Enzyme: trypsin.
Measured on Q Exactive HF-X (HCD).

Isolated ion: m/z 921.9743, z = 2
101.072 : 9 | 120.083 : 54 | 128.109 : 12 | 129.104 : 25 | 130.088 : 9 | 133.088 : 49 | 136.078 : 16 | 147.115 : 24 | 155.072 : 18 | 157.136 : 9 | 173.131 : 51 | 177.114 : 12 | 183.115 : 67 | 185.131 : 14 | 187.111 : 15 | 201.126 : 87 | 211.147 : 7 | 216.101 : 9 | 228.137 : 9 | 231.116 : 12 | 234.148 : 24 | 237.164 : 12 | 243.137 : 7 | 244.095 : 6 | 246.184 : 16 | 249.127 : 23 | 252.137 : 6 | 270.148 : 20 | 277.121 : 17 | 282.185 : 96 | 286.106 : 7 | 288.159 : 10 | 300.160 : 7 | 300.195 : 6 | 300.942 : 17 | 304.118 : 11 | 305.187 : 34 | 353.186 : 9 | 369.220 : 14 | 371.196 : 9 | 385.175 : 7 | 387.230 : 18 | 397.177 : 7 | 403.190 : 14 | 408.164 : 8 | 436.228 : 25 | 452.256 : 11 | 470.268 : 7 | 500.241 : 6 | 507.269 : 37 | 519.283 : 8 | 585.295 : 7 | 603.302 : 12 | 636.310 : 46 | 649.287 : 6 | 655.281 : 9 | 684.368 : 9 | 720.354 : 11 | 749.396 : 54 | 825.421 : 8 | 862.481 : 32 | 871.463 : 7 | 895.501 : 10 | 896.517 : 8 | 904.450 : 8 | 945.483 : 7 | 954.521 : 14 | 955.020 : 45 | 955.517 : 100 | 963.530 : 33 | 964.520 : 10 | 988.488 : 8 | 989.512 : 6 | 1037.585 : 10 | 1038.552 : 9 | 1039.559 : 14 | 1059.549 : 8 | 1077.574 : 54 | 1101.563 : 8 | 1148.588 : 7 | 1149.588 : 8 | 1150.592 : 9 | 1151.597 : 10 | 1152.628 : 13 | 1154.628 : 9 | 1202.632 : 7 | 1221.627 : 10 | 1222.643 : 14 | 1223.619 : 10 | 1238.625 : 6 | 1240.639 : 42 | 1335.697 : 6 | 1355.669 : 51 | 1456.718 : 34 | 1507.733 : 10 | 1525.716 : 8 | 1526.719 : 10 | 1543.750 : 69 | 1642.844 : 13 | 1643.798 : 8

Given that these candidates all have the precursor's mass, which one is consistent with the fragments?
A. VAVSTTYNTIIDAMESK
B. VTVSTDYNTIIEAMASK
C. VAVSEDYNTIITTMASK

Answer B: VTVSTDYNTIIEAMASK.

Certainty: 99%
Peak labels:
  147.115 y1
  234.148 y2
  305.187 y3
  436.228 y4
  507.269 y5
  636.310 y6
  749.396 y7
  862.481 y8
  963.530 y9
  1077.574 y10
  1240.639 y11
  1355.669 y12
  1456.718 y13
  1543.750 y14
  201.126 b2
  300.195 b3
  387.230 b4
  603.302 b6
  129.104 y1-18
  130.088 y1-17
  288.159 y3-17
  1223.619 y11-17
  720.354 y13-17(2+)
  1526.719 y14-17
  183.115 b2-18
  282.185 b3-18
  369.220 b4-18
  470.268 b5-18
  585.295 b6-18
  173.131 a2
  187.111 int VS
  216.101 int NT
  243.137 int IE
  286.106 int STD-18
  304.118 int STD
  403.190 int VSTD
  136.078 imm Y